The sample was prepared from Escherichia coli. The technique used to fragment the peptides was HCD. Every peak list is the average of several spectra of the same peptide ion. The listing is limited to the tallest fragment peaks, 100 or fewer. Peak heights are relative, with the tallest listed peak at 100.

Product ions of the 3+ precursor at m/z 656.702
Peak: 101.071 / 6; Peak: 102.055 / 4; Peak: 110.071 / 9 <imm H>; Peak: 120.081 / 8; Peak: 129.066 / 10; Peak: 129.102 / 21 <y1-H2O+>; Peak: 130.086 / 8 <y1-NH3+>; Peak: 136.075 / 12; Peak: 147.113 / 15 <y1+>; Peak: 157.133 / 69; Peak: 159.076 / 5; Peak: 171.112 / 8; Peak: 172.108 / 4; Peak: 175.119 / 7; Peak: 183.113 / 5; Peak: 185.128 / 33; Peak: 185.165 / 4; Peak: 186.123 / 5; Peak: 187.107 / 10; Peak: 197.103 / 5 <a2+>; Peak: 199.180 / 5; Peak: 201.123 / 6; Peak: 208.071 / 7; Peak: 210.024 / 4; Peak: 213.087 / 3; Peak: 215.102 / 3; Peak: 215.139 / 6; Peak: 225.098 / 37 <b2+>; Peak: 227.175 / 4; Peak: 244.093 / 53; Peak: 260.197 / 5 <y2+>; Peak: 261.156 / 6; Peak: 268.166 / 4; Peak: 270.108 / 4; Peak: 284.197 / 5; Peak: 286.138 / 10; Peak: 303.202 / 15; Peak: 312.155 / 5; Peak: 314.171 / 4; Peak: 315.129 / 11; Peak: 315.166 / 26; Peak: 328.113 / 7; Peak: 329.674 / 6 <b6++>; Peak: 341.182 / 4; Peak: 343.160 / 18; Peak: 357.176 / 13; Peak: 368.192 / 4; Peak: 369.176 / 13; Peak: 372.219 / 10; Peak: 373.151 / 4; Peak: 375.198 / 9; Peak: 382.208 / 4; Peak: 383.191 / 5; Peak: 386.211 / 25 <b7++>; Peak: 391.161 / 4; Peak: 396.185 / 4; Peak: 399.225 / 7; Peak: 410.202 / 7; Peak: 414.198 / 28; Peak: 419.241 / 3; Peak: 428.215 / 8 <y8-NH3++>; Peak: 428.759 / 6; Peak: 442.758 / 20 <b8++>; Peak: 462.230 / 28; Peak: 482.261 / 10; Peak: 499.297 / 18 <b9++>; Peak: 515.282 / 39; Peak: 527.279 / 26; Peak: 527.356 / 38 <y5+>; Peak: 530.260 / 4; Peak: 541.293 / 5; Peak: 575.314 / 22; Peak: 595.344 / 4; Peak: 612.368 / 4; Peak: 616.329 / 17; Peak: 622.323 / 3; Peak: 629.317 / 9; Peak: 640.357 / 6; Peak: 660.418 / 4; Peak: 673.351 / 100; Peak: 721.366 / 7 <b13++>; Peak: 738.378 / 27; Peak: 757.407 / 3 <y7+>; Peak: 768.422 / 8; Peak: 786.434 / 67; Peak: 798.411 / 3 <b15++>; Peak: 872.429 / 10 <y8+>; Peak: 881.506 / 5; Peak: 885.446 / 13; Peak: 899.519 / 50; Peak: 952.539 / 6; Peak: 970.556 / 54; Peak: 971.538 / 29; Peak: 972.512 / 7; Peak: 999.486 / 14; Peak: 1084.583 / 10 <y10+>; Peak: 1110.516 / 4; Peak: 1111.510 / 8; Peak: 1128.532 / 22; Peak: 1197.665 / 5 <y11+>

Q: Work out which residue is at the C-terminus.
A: That is lysine (K).

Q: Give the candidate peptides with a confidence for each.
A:
* SHKPAHLLLVDDDPGLLK [high, 99%]

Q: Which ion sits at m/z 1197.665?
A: m/z 1197.665 is identified as y11+, representing the last 11 residues (LLVDDDPGLLK), charge 1+.